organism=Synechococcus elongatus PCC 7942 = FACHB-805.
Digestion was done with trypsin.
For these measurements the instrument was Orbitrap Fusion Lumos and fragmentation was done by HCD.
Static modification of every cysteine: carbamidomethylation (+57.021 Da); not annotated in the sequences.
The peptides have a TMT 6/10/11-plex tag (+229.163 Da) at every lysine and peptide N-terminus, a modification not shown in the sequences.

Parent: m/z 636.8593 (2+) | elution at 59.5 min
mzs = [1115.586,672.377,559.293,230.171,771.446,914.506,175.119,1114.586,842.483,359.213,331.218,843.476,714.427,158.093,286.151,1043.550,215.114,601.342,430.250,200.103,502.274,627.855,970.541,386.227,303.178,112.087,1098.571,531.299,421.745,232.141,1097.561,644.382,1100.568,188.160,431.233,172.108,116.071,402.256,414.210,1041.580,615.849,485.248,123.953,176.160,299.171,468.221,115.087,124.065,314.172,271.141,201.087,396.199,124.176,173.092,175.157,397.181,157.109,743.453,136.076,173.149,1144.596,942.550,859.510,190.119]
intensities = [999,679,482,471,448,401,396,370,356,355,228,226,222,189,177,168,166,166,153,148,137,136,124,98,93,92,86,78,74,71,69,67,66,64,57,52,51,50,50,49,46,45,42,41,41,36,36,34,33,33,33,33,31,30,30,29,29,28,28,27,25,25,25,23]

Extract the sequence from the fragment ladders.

Precursor (2+) at m/z 636.8593: neutral mass 1271.704 Da.

y series, read from the C-terminus, starting from water plus a proton (19.018):
y1 175.119: +156.101 = R
y2 232.141: +57.022 = G
y3 303.178: +71.037 = A
y4 431.233: +128.055 = Q
y5 502.274: +71.041 = A
y6 601.342: +99.068 = V
y7 714.427: +113.085 = L/I
y8 843.476: +129.049 = E
y9 914.506: +71.030 = A
From the last y ion to the whole peptide (MH+): 358.21 = E with the terminal +229.16

b ladder as read from the N-terminus, with a proton (1.007) as the base:
b1 359.213: +358.206 = E with the terminal +229.16
b2 430.250: +71.037 = A
b3 559.293: +129.043 = E
b4 672.377: +113.084 = L/I
b5 771.446: +99.069 = V
b6 842.483: +71.037 = A
b7 970.541: +128.058 = Q
b8 1041.580: +71.039 = A
Interval from the last b ion to the full peptide (MH+ less H2O): 213.12 = a gap (could be G + R, or N + V, in either order)

matched_peptide = EAEIVAQAGR; calculated_mass = 1271.704 Da. Telling L from I takes more than these masses.

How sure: 99%
Identified fragments:
  175.119 y1
  232.141 y2
  303.178 y3
  431.233 y4
  502.274 y5
  601.342 y6
  714.427 y7
  843.476 y8
  914.506 y9
  359.213 b1
  430.250 b2
  559.293 b3
  672.377 b4
  771.446 b5
  842.483 b6
  970.541 b7
  1041.580 b8
  157.109 y1-H2O
  158.093 y1-NH3
  215.114 y2-NH3
  286.151 y3-NH3
  414.210 y4-NH3
  485.248 y5-NH3
  331.218 a1
  402.256 a2
  531.299 a3
  644.382 a4
  743.453 a5
  942.550 a7
  627.855 prec-H2O 2+
  172.108 internal AQ-CO
  173.092 internal AE-CO
  200.103 internal AQ
  201.087 internal AE
  271.141 internal AQA
  299.171 internal VAQ
  314.172 internal AEI
  112.087 immonium R-NH3
  230.171 tag ion